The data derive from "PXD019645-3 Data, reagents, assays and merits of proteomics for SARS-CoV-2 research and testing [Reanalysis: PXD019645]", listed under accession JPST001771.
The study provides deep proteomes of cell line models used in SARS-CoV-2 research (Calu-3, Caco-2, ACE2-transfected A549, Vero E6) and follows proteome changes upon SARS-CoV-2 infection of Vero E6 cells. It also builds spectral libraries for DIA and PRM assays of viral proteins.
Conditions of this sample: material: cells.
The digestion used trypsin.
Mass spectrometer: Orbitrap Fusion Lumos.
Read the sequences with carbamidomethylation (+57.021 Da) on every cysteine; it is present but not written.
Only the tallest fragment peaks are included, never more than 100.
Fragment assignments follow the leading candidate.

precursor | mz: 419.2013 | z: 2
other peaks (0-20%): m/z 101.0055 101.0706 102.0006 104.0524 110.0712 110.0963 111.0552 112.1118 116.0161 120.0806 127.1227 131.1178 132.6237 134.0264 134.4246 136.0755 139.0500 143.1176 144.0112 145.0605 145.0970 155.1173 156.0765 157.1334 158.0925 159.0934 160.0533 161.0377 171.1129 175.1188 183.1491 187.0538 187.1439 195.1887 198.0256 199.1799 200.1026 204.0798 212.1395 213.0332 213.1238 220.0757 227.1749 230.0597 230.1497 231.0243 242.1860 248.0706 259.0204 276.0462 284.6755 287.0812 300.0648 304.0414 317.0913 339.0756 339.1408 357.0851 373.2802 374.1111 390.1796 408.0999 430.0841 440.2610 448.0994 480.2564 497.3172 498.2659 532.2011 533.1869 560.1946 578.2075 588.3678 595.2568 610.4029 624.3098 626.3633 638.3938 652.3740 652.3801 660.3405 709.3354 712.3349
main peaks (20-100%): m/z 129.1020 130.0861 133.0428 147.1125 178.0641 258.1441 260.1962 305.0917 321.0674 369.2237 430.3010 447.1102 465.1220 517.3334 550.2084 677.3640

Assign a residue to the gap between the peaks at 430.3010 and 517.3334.
It works out to 87.0324, which fits serine (S) (residue mass 87.0320).

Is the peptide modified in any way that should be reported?
No.

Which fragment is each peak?
y1 147.1125, y2 260.1962, y3 373.2802, y4 430.3010, y5 517.3334, y6 677.3640, b2 321.0674, b3 408.0999, b4 465.1220, b5 578.2075, y1-H2O 129.1020, y1-NH3 130.0861, y2-H2O 242.1860, y6-NH3 660.3405, b4-H2O 447.1102, b5-H2O 560.1946, a1 133.0428, a5 550.2084, internal GI-CO 143.1176, internal SG 145.0605, internal GI 171.1129, internal IL-CO 199.1799, internal CS-CO 220.0757, internal IL 227.1749, internal CS-H2O 230.0597, internal CS 248.0706, internal SGI 258.1441, internal CSG-H2O 287.0812, internal CSG 305.0917

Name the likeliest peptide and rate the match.
CCSGILK
Est. probability: 99%